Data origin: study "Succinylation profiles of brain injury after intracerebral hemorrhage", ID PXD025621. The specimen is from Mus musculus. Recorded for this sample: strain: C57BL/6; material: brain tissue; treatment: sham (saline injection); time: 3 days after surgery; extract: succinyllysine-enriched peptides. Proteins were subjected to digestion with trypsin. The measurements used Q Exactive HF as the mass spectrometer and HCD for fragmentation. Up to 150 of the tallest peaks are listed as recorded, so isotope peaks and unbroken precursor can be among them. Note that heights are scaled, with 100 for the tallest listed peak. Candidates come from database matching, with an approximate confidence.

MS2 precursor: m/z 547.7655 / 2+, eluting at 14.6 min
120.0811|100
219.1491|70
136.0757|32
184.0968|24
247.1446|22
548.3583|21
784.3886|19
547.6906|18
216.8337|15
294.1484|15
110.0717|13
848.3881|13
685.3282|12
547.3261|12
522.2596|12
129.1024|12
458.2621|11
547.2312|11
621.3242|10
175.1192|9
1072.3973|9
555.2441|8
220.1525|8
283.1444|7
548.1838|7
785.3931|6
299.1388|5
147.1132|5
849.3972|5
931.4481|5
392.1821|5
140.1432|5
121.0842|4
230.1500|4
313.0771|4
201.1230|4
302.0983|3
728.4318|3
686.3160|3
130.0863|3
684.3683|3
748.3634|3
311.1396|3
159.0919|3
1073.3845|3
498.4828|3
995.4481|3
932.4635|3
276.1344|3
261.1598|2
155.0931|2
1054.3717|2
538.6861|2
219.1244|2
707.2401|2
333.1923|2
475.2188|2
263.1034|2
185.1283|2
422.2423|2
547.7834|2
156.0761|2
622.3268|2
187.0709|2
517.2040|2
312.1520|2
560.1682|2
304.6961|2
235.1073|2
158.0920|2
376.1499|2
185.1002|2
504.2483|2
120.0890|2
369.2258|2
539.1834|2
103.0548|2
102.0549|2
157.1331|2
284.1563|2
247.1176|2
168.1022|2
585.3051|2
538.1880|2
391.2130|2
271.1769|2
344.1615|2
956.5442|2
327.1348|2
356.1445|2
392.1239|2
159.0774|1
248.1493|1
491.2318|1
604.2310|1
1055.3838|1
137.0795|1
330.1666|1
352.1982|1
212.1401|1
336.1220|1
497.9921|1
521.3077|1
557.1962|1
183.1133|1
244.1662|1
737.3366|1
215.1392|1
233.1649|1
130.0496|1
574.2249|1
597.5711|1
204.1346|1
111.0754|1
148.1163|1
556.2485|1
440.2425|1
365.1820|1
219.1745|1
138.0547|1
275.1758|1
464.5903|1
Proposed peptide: VFYYK(succ)M(ox)K
Estimated confidence: 99%
Formula: C53H75N9O14S
Precursor error: +0.9 ppm
Cleavages seen: 6 of 6
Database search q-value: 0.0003
Source protein: 14-3-3 protein epsilon (Ywhae, P62259)
Assigned peaks: {"147.1132": "y(1)", "294.1484": "y(2)", "522.2596": "y(3)", "685.3282": "y(4)", "848.3881": "y(5)", "995.4481": "y(6)", "247.1446": "b(2)", "129.1024": "y(1)-H2O", "130.0863": "y(1)-NH3", "230.1500": "y(2)-CH4SO", "458.2621": "y(3)-CH4SO", "504.2483": "y(3)-H2O", "621.3242": "y(4)-CH4SO", "784.3886": "y(5)-CH4SO", "219.1491": "a(2)", "283.1444": "internal FY-CO", "299.1388": "internal YY-CO", "311.1396": "internal FY", "327.1348": "internal YY", "392.1821": "internal YK(succ)", "555.2441": "internal YYK(succ)", "120.0811": "F immonium", "136.0757": "Y immonium", "121.0842": "F immonium isotope", "137.0795": "Y immonium isotope", "148.1163": "y(1) isotope", "220.1525": "a(2) isotope", "248.1493": "b(2) isotope", "556.2485": "internal YYK(succ) isotope", "622.3268": "y(4)-CH4SO isotope", "785.3931": "y(5)-CH4SO isotope", "849.3972": "y(5) isotope"}